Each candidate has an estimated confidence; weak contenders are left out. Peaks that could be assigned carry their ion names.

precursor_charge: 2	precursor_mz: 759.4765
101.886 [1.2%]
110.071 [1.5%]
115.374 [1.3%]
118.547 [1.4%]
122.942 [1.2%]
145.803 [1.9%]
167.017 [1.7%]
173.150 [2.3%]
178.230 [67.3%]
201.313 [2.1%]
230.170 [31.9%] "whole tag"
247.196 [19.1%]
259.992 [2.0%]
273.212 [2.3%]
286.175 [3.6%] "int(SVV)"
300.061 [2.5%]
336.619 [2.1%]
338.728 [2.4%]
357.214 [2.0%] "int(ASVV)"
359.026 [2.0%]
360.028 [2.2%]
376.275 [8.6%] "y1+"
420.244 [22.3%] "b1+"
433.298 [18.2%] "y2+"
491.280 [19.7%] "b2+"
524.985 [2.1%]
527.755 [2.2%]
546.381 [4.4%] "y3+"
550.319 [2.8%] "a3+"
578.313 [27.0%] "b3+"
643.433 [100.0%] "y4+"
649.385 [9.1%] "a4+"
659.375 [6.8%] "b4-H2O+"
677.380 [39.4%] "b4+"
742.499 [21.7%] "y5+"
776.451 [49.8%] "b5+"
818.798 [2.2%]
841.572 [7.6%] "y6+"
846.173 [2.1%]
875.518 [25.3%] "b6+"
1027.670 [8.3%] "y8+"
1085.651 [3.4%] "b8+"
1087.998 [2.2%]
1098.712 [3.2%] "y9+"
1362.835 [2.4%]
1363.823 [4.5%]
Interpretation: [TMT6plex]-W[Trp->Kynurenin]ASVVVPLGK[TMT6plex] (90%)
Modified residues: a TMT 6/10/11-plex tag on the N-terminus, oxidation to kynurenine on W1 and a TMT 6/10/11-plex tag on K10
Elemental formula: C66[13C]8H122N14[15N]2O17
Calculated monoisotopic mass: 1516.9383 Da
Precursor mass error: +0.1 ppm
Bonds covered: 9 of 9
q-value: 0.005
Precursor neutral mass: 1516.938 Da
Stretches of unproven order: none

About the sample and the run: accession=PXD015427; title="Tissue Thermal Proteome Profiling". Sample from Rattus norvegicus. Heated tissue or blood lysates processed with modified SP3, trypsin digestion, TMT10 labelling; shotgun LC-MS/MS on Q Exactive and Orbitrap Fusion Lumos. The proteins underwent trypsin digestion. Ions fragmented via HCD.